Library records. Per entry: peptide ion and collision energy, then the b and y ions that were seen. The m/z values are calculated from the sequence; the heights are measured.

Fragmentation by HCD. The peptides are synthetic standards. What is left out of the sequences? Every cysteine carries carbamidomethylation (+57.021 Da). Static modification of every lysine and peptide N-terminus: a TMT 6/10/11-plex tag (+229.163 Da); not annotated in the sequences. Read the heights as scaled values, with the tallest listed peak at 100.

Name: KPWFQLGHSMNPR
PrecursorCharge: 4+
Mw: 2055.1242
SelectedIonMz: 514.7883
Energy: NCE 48
peaks:
- [175.119, 30, "y1"]
- [272.172, 46, "y2"]
- [294.218, 53, "b1(2+)"]
- [342.744, 16, "b2(2+)"]
- [371.177, 3, "y6(2+)"]
- [386.215, 13, "y3"]
- [435.784, 100, "b3(2+)"]
- [509.318, 52, "b4(2+)"]
- [517.255, 28, "y4"]
- [573.347, 47, "b5(2+)"]
- [587.428, 38, "b1"]
- [604.287, 78, "y5"]
- [629.889, 7, "b6(2+)"]
- [658.400, 10, "b7(2+)"]
- [741.346, 12, "y6"]
- [798.368, 19, "y7"]
- [870.560, 4, "b3"]
- [911.452, 6, "y8"]
- [1017.629, 4, "b4"]
- [1039.510, 2, "y9"]
- [1145.687, 2, "b5"]
- [1186.579, 2, "y10"]

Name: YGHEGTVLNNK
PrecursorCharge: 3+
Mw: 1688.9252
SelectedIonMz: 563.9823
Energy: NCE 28
peaks:
- [294.161, 9, "b3(2+)"]
- [302.684, 4, "y3(2+)"]
- [358.682, 16, "b4(2+)"]
- [359.226, 6, "y4(2+)"]
- [376.276, 19, "y1"]
- [387.193, 25, "b5(2+)"]
- [408.761, 2, "y5(2+)"]
- [437.716, 82, "b6(2+)"]
- [450.255, 2, "b2"]
- [487.251, 85, "b7(2+)"]
- [490.319, 41, "y2"]
- [543.793, 45, "b8(2+)"]
- [552.317, 19, "y8(2+)"]
- [587.314, 26, "b3"]
- [600.814, 22, "b9(2+)"]
- [604.362, 100, "y3"]
- [657.836, 5, "b10(2+)"]
- [717.446, 58, "y4"]
- [773.378, 3, "b5"]
- [816.514, 9, "y5"]
- [874.426, 6, "b6"]
- [917.562, 2, "y6"]
- [973.494, 6, "b7"]
- [974.583, 3, "y7"]
- [1086.578, 2, "b8"]

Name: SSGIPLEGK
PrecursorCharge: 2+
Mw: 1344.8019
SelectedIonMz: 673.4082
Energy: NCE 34
peaks:
- [317.202, 32, "b1"]
- [376.276, 13, "y1"]
- [386.742, 6, "y5(2+)"]
- [404.234, 18, "b2"]
- [433.297, 63, "y2"]
- [461.256, 75, "b3"]
- [562.340, 20, "y3"]
- [574.340, 100, "b4"]
- [671.393, 2, "b5"]
- [675.424, 5, "y4"]
- [772.477, 85, "y5"]
- [784.477, 5, "b6"]
- [885.561, 3, "y6"]
- [913.519, 8, "b7"]
- [942.582, 4, "y7"]
- [970.541, 1, "b8"]
- [1029.614, 4, "y8"]

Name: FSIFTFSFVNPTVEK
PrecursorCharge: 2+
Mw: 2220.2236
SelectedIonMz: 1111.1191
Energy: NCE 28
peaks:
- [376.276, 62, "y1"]
- [377.239, 23, "b1"]
- [464.271, 22, "b2"]
- [505.318, 55, "y2"]
- [577.355, 63, "b3"]
- [724.423, 33, "b4"]
- [802.487, 100, "y5"]
- [825.471, 29, "b5"]
- [916.530, 77, "y6"]
- [972.539, 35, "b6"]
- [1015.599, 45, "y7"]
- [1059.571, 28, "b7"]
- [1162.667, 23, "y8"]
- [1206.640, 40, "b8"]
- [1249.699, 50, "y9"]
- [1305.708, 46, "b9"]
- [1396.767, 29, "y10"]
- [1419.751, 45, "b10"]
- [1644.883, 26, "y12"]

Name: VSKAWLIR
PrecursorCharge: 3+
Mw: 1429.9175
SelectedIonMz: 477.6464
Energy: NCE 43
peaks:
- [175.119, 100, "y1"]
- [288.203, 10, "y2"]
- [329.239, 17, "b1"]
- [387.268, 30, "b3(2+)"]
- [401.287, 7, "y3"]
- [416.271, 7, "b2"]
- [422.786, 79, "b4(2+)"]
- [508.334, 5, "y6(2+)"]
- [515.826, 78, "b5(2+)"]
- [551.850, 16, "y7(2+)"]
- [572.368, 19, "b6(2+)"]
- [587.366, 8, "y4"]
- [658.404, 11, "y5"]
- [1102.693, 4, "y7"]

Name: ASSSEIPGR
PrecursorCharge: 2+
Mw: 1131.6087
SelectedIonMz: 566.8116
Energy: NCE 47
peaks:
- [175.119, 100, "y1"]
- [232.140, 8, "y2"]
- [301.207, 23, "b1"]
- [329.193, 56, "y3"]
- [388.239, 13, "b2"]
- [442.277, 31, "y4"]
- [475.271, 22, "b3"]
- [562.303, 34, "b4"]
- [691.346, 84, "b5"]
- [745.384, 6, "y7"]
- [804.430, 8, "b6"]
- [832.416, 10, "y8"]

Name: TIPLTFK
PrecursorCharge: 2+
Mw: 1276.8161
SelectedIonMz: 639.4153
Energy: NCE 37
peaks:
- [331.218, 73, "b1"]
- [376.276, 24, "y1"]
- [417.768, 2, "y5(2+)"]
- [444.302, 55, "b2"]
- [523.344, 16, "y2"]
- [541.355, 2, "b3"]
- [624.392, 25, "y3"]
- [654.439, 7, "b4"]
- [737.476, 9, "y4"]
- [755.486, 6, "b5"]
- [834.529, 100, "y5"]
- [902.555, 3, "b6"]
- [947.613, 12, "y6"]

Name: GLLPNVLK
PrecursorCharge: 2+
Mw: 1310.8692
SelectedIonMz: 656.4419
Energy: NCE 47
peaks:
- [287.192, 85, "b1"]
- [376.276, 41, "y1"]
- [400.276, 100, "b2"]
- [489.360, 19, "y2"]
- [513.360, 34, "b3"]
- [588.428, 6, "y3"]
- [702.471, 4, "y4"]
- [724.456, 10, "b5"]
- [799.524, 14, "y5"]
- [823.524, 2, "b6"]
- [912.608, 1, "y6"]

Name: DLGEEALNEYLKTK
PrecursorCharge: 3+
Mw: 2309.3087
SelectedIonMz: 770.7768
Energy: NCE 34
peaks:
- [345.197, 100, "b1"]
- [376.276, 62, "y1"]
- [417.794, 44, "y3(2+)"]
- [458.281, 44, "b2"]
- [474.336, 38, "y4(2+)"]
- [477.323, 81, "y2"]
- [515.303, 19, "b3"]
- [555.868, 94, "y5(2+)"]
- [620.389, 25, "y6(2+)"]
- [644.345, 38, "b4"]
- [677.411, 44, "y7(2+)"]
- [733.953, 31, "y8(2+)"]
- [769.471, 56, "y9(2+)"]
- [773.388, 50, "b5"]
- [833.993, 25, "y10(2+)"]
- [834.581, 31, "y3"]
- [844.425, 56, "b6"]
- [898.514, 6, "y11(2+)"]
- [917.504, 31, "b12(2+)"]
- [927.025, 31, "y12(2+)"]
- [947.665, 19, "y4"]
- [957.509, 19, "b7"]
- [968.027, 12, "b13(2+)"]
- [983.567, 38, "y13(2+)"]
- [1071.552, 6, "b8"]
- [1110.729, 12, "y5"]
- [1200.595, 19, "b9"]

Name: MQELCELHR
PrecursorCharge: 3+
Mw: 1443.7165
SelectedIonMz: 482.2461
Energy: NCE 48
peaks:
- [156.593, 5, "y2(2+)"]
- [175.119, 68, "y1"]
- [312.178, 21, "y2"]
- [361.211, 100, "b1"]
- [425.262, 17, "y3"]
- [489.269, 66, "b2"]
- [554.305, 9, "y4"]
- [618.312, 33, "b3"]
- [714.335, 8, "y5"]
- [731.396, 3, "b4"]

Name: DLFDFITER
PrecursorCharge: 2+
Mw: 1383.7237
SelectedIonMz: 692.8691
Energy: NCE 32
peaks:
- [175.119, 35, "y1"]
- [304.162, 3, "y2"]
- [345.197, 21, "b1"]
- [405.209, 4, "y3"]
- [458.281, 12, "b2"]
- [518.293, 3, "y4"]
- [605.350, 8, "b3"]
- [665.362, 82, "y5"]
- [720.377, 100, "b4"]
- [780.389, 7, "y6"]
- [867.445, 38, "b5"]
- [927.457, 11, "y7"]
- [980.529, 21, "b6"]
- [1040.541, 20, "y8"]
- [1081.577, 7, "b7"]
- [1210.619, 12, "b8"]

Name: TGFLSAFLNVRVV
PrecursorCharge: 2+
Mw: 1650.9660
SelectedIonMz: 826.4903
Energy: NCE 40
peaks:
- [217.155, 6, "y2"]
- [331.218, 46, "b1"]
- [373.256, 19, "y3"]
- [388.239, 48, "b2"]
- [472.324, 20, "y4"]
- [535.308, 74, "b3"]
- [586.367, 9, "y5"]
- [648.392, 42, "b4"]
- [699.451, 7, "y6"]
- [718.417, 37, "b11(2+)"]
- [735.424, 64, "b5"]
- [806.461, 100, "b6"]
- [846.520, 9, "y7"]
- [917.557, 19, "y8"]
- [953.529, 75, "b7"]
- [1004.589, 31, "y9"]
- [1066.613, 12, "b8"]
- [1117.673, 21, "y10"]
- [1180.656, 15, "b9"]
- [1321.763, 37, "y12"]